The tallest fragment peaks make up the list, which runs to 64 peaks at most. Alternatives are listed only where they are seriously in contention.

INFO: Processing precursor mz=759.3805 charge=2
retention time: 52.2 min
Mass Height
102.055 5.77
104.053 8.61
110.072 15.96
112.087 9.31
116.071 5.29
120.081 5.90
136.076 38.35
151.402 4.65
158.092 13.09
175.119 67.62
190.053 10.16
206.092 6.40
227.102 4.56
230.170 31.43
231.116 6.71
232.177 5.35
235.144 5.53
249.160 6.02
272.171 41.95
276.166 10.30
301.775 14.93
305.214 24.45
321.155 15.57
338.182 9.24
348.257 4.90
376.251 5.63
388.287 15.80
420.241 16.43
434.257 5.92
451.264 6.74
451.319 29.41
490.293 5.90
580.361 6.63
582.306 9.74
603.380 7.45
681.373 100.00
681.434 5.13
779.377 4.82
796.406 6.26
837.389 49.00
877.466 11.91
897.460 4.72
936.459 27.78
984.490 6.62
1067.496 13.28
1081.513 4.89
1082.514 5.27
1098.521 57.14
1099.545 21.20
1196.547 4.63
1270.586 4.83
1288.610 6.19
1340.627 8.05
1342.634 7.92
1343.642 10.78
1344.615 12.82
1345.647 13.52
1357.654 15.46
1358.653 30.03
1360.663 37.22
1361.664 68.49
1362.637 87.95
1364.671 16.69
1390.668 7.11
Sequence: (tmtpro)-DNSTDVMLYR
How sure: confident
Molecular formula: C58[13C]7H105N15[15N]2O22S; Mass error: -3.4 ppm; Cleavages seen: 9 of 9; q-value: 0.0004; Precursor neutral mass: 1516.746 Da; Residues the ladder does not order: none
Annotation:
ion	m/z
immonium M	104.05
immonium R-NH3	112.09
immonium Y	136.08
y1-NH3+	158.09
y1+	175.12
VM internal	231.12
tag ion	305.21
y2-NH3+	321.16
y2+	338.18
b1+	420.24
y3+	451.26
y4+	582.31
y5+	681.37
y6-NH3+	779.38
y6+	796.41
b5+	837.39
y7+	897.46
b6+	936.46
y8+	984.49
b7+	1067.50
y9+	1098.52
b9+	1343.64

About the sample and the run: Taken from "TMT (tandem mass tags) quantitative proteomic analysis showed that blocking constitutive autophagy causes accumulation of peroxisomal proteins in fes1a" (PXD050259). Sampled organism(s): Arabidopsis thaliana. The study asks how autophagy contributes to acquired thermotolerance in Arabidopsis lacking the HSP70 co-chaperone FES1a. atg7 and atg7 fes1a seedlings were heat-acclimated, exposed to lethal heat stress and allowed to recover for 24 h, with unstressed seedlings as controls, in three biological replicates. Proteomes were compared by TMT quantitative proteomics. Sample details: material: seedlings; medium: MS solid medium. Proteolysis: trypsin. Instrument and fragmentation method: Q Exactive HF, HCD.